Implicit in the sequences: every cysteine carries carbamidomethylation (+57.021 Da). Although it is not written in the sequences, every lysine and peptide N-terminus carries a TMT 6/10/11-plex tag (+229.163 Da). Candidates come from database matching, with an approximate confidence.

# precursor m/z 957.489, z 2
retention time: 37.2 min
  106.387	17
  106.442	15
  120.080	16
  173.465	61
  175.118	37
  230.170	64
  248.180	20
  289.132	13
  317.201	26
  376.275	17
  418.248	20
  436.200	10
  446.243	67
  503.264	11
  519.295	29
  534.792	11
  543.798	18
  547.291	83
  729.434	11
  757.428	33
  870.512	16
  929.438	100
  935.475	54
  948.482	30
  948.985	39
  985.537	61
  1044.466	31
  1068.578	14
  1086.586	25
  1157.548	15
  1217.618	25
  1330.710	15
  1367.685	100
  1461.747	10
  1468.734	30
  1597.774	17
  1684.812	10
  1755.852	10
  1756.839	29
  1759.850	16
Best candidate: SETPLLDTMIMFMR
Confidence: confident, 99%
Calculated monoisotopic mass: 1912.9664 Da; Explained intensity: 77%; Backbone bonds with an ion: 11 of 13; Order not fixed by the main ion series: P4-L5, F12-M13
Identified fragments:
  106.387	17 "unknown"
  106.442	15 "unknown"
  120.080	16 "imm(F)"
  173.465	61 "unknown"
  175.118	37 "y1"
  230.170	64 "cleaved tag"
  248.180	20 "unknown"
  289.132	13 "y2-NH3"
  317.201	26 "b1"
  376.275	17 "unknown"
  418.248	20 "a2"
  436.200	10 "y3-NH3"
  446.243	67 "b2"
  503.264	11 "unknown"
  519.295	29 "a3"
  534.792	11 "unknown"
  543.798	18 "unknown"
  547.291	83 "b3"
  729.434	11 "a5"
  757.428	33 "b5"
  870.512	16 "b6"
  929.438	100 "y7"
  935.475	54 "unknown"
  948.482	30 "p-H2O^2"
  948.985	39 "p-H2O^2 isotope"
  985.537	61 "b7"
  1044.466	31 "y8"
  1068.578	14 "b8-H2O"
  1086.586	25 "b8"
  1157.548	15 "y9"
  1217.618	25 "b9"
  1330.710	15 "b10"
  1367.685	100 "y11"
  1461.747	10 "b11"
  1468.734	30 "y12"
  1597.774	17 "y13"
  1684.812	10 "unknown"
  1755.852	10 "unknown"
  1756.839	29 "unknown"
  1759.850	16 "unknown"

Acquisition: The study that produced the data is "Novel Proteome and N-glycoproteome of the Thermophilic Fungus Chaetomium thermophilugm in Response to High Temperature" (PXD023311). The specimen is from Thermochaetoides thermophila. Proteolysis: trypsin. Which instrument and fragmentation? Q Exactive Plus and HCD.